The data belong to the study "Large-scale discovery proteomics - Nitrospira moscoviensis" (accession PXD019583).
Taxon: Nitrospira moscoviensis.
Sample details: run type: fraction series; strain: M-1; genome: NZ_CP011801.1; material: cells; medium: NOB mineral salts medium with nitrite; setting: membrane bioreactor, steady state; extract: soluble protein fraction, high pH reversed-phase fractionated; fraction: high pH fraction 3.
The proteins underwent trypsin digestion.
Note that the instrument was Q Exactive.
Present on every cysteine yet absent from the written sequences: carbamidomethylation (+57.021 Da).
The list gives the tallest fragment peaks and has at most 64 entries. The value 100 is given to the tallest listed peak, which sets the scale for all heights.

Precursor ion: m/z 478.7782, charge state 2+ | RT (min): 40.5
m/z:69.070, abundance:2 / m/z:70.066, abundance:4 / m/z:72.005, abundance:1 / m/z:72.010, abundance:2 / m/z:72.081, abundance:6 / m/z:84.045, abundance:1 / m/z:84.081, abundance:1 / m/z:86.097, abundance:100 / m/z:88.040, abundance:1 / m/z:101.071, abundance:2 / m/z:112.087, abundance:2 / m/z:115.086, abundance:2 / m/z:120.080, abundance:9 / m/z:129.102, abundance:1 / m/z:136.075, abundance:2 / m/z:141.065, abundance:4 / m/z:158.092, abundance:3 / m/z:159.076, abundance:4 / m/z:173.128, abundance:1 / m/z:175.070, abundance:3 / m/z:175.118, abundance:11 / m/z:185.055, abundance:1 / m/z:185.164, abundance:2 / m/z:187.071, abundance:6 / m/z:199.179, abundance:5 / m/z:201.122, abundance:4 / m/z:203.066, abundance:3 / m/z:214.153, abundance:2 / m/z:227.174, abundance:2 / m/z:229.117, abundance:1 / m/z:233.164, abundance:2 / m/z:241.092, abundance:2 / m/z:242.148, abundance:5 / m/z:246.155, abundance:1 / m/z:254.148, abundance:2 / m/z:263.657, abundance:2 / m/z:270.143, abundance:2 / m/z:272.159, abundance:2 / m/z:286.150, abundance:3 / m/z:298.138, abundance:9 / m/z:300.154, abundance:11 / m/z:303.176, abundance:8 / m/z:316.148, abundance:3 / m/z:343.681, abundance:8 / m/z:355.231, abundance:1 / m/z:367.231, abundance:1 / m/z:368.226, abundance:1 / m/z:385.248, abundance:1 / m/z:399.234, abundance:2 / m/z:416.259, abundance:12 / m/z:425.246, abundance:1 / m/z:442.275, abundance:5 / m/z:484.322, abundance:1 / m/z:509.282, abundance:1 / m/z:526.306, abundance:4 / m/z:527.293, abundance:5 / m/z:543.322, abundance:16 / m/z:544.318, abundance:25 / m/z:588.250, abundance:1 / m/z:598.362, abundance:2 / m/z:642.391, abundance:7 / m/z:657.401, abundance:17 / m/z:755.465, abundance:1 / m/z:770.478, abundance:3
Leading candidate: ADIIQIGAR
Match probability: 0.99
Runners-up: -
PTMs: none
Share of listed intensity explained: 67%
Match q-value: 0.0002
Source protein: Phospho-2-dehydro-3-deoxyheptonate aldolase (aroF, A0A0K2G860)
Residues: 178-186
Organism: Nitrospira moscoviensis
Order not fixed by the main ion series: A1-D2
Ion assignments:
m/z:69.070, abundance:2, ion:none / m/z:70.066, abundance:4, ion:none / m/z:72.005, abundance:1, ion:none / m/z:72.010, abundance:2, ion:none / m/z:72.081, abundance:6, ion:none / m/z:84.045, abundance:1, ion:Q-NH3 immonium / m/z:84.081, abundance:1, ion:none / m/z:86.097, abundance:100, ion:L/I immonium / m/z:88.040, abundance:1, ion:D immonium / m/z:101.071, abundance:2, ion:Q immonium / m/z:112.087, abundance:2, ion:R-NH3 immonium / m/z:115.086, abundance:2, ion:none / m/z:120.080, abundance:9, ion:none / m/z:129.102, abundance:1, ion:none / m/z:136.075, abundance:2, ion:none / m/z:141.065, abundance:4, ion:none / m/z:158.092, abundance:3, ion:y1-NH3+ / m/z:159.076, abundance:4, ion:a2+ / m/z:173.128, abundance:1, ion:none / m/z:175.070, abundance:3, ion:none / m/z:175.118, abundance:11, ion:y1+ / m/z:185.055, abundance:1, ion:none / m/z:185.164, abundance:2, ion:none / m/z:187.071, abundance:6, ion:b2+ / m/z:199.179, abundance:5, ion:II-CO internal / m/z:201.122, abundance:4, ion:DI-CO internal / m/z:203.066, abundance:3, ion:none / m/z:214.153, abundance:2, ion:IQ-CO internal / m/z:227.174, abundance:2, ion:II internal / m/z:229.117, abundance:1, ion:DI internal / m/z:233.164, abundance:2, ion:none / m/z:241.092, abundance:2, ion:none / m/z:242.148, abundance:5, ion:IQ internal / m/z:246.155, abundance:1, ion:y2+ / m/z:254.148, abundance:2, ion:none / m/z:263.657, abundance:2, ion:none / m/z:270.143, abundance:2, ion:none / m/z:272.159, abundance:2, ion:a3+ / m/z:286.150, abundance:3, ion:y3-NH3+ / m/z:298.138, abundance:9, ion:none / m/z:300.154, abundance:11, ion:b3+ / m/z:303.176, abundance:8, ion:y3+ / m/z:316.148, abundance:3, ion:none / m/z:343.681, abundance:8, ion:none / m/z:355.231, abundance:1, ion:IIQ internal / m/z:367.231, abundance:1, ion:none / m/z:368.226, abundance:1, ion:none / m/z:385.248, abundance:1, ion:none / m/z:399.234, abundance:2, ion:y4-NH3+ / m/z:416.259, abundance:12, ion:y4+ / m/z:425.246, abundance:1, ion:none / m/z:442.275, abundance:5, ion:none / m/z:484.322, abundance:1, ion:none / m/z:509.282, abundance:1, ion:none / m/z:526.306, abundance:4, ion:none / m/z:527.293, abundance:5, ion:y5-NH3+ / m/z:543.322, abundance:16, ion:none / m/z:544.318, abundance:25, ion:y5+ / m/z:588.250, abundance:1, ion:none / m/z:598.362, abundance:2, ion:none / m/z:642.391, abundance:7, ion:none / m/z:657.401, abundance:17, ion:y6+ / m/z:755.465, abundance:1, ion:none / m/z:770.478, abundance:3, ion:y7+